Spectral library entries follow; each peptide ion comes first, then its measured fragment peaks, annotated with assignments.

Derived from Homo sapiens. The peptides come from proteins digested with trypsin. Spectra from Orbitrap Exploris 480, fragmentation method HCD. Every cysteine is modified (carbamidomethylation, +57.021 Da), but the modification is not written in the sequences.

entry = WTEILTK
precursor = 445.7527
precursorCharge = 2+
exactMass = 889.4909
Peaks
129.103;32 [y1-H2O] 130.066;57 130.087;20 [y1-NH3] 132.082;46 136.893;13
147.114;41 [y1] 159.092;100 [imm. W] 170.060;67 226.701;47 231.098;17 [int. TE]
248.163;26 [y2] 277.156;14 344.185;29 [int. TEI] 361.246;33 [y3] 389.239;14
391.591;14 406.197;16 437.245;25 [precursor-NH3++] 474.330;22 [y4] 481.331;13
603.371;24 [y5] 665.393;28 704.423;48 [y6] 776.429;23 784.570;12
P(correct): 99%

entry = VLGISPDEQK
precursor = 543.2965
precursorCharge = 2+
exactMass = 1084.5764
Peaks
120.081;18 126.182;4 129.102;24 [y1-H2O] 130.087;8 [y1-NH3] 131.082;14
134.769;5 141.104;8 143.118;11 [int. LG-CO] 147.114;11 [y1] 159.077;14
171.113;8 [int. LG] 185.165;87 [a2] 201.124;6 [int. IS] 204.135;5 213.161;37 [b2]
218.153;6 226.677;6 226.702;19 244.165;10 258.146;16 [y2-NH3]
270.182;31 [b3] 342.132;10 [int. PDE] 355.275;6 382.234;5 386.206;11 [y3-H2O]
404.213;8 [y3] 495.261;10 557.224;5 598.292;5 [y5-H2O] 616.295;62 [y5]
624.301;8 703.330;58 [y6] 725.349;6 727.342;5 816.413;8 [y7]
828.391;19 873.433;100 [y8] 958.500;6 986.519;7 [y9]
P(correct): 99%

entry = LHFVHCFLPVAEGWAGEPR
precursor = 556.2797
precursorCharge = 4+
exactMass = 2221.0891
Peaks
130.066;17 132.082;18 136.076;12 140.084;7 159.092;100 [imm. W]
169.135;26 171.077;7 175.120;27 [y1] 179.037;6 187.089;14
189.088;37 193.098;12 197.130;15 215.139;14 216.114;15
217.083;78 221.093;17 226.696;31 244.109;10 249.160;19
251.151;10 [b2] 255.146;15 [y2-NH3] 258.109;9 [int. AEG] 268.166;16 [int. PVA] 272.172;68 [y2]
277.154;8 292.130;32 330.168;25 353.722;17 359.243;16
378.687;19 397.694;11 [b6++] 398.203;8 425.723;7 435.230;14
457.226;12 457.729;18 458.237;60 [y4] 471.229;24 [b7++] 472.327;24
513.775;26 527.769;49 [b8++] 529.274;92 [y5] 547.290;23 576.007;6
576.301;21 [b9++] 619.402;75 625.830;9 [b10++] 706.438;49 715.358;12 [y6]
756.370;12 772.384;14 [y7] 773.365;8 782.457;69 895.547;47
941.451;12 [b7] 954.161;7 1054.545;44 [b8] 1055.531;28 1277.635;7
1363.301;11 1570.367;8 1855.584;9 2261.394;13
P(correct): 99%

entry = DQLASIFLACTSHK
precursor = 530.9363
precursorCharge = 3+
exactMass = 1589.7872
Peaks
120.081;67 [imm. F] 129.067;6 129.103;7 [y1-H2O] 131.083;5 [int. AS-CO] 133.061;94
156.078;5 157.134;12 [int. LA-CO] 159.077;6 [int. AS] 173.129;22 [int. SI-CO] 184.073;9
185.129;19 [int. LA] 201.125;10 [int. SI] 209.057;10 210.040;7 216.099;10 [a2]
226.084;18 [b2-H2O] 226.691;17 227.067;26 [b2-NH3] 233.166;26 [int. IF-CO] 244.094;75 [b2]
254.151;38 [int. LAS-H2O] 261.162;11 [int. IF] 266.162;9 [y2-H2O] 272.162;22 [int. LAS] 284.171;26 [y2]
294.149;5 312.159;7 316.643;6 [y5++] 340.151;6 [b3-NH3] 348.194;8 [int. SIF]
357.179;12 [b3] 371.207;14 [y3] 408.706;6 [y7++] 419.234;6 [int. ASIF] 468.168;5
472.253;22 [y4] 480.213;7 482.242;11 [y8++] 496.274;4 497.243;6 [b5-H2O]
504.191;6 539.289;10 582.301;6 [y10++] 593.293;5 617.822;5 [y11++]
632.282;32 [y5] 646.415;7 670.295;6 685.312;8 [y6-H2O] 703.321;100 [y6]
705.313;6 746.493;7 798.396;8 [y7-H2O] 816.405;67 [y7] 824.724;6
963.477;73 [y8] 1076.576;6 1101.096;4 1163.593;8 [y10] 1363.162;6
1401.051;5 1488.865;5
P(correct): 99%